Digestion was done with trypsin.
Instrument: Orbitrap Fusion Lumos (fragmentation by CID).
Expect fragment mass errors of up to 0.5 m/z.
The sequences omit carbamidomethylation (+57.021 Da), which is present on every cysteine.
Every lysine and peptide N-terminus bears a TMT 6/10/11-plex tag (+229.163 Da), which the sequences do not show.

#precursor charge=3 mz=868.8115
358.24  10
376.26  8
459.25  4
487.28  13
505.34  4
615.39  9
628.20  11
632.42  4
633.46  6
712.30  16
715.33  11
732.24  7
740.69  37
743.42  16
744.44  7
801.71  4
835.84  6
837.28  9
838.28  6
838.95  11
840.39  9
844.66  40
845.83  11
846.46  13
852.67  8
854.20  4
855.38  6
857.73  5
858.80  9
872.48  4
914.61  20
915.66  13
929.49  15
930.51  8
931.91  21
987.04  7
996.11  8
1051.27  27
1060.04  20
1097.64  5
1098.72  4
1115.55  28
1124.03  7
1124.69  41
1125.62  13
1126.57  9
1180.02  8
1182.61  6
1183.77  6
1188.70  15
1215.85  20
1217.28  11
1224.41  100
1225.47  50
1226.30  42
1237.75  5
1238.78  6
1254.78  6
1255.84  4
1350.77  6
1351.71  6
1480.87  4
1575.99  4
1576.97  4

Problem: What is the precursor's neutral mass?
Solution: 2603.413 Da, which is the difference m/z − 1.00728 multiplied by 3.

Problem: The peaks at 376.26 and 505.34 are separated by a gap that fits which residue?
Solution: gap=129.08; residue=glutamate (E); residue mass=129.04

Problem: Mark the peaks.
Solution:
376.26 → y1 +K
505.34 → y2 +E
633.46 → y3 +Q
914.61 → y6 +PAL
1254.78 → y9 +PSR
628.20 → y9++
712.30 → y11++ +PA
740.69 → y12++ +G
838.95 → y14++ +PV
931.91 → y16++ +EG
1060.04 → y18++ +QQ
1124.03 → y19++ +E
358.24 → b1 +Q
487.28 → b2 +E
615.39 → b3 +Q
743.42 → b4 +Q
872.48 → b5 +E
929.49 → b6 +G
1182.61 → b9 +PVG
1350.77 → b11 +PA
1237.75 → y9-NH3
855.38 → b5-NH3
459.25 → a2
1097.64 → a8
715.33 → b12-H2O++ or a4
744.44 → b4 isotope
915.66 → y6 isotope
930.51 → b6 isotope
1255.84 → y9 isotope
1351.71 → b11 isotope

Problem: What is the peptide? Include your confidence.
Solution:
1) QEQQEGPVGPAPSRPALQEK (confidence 0.99)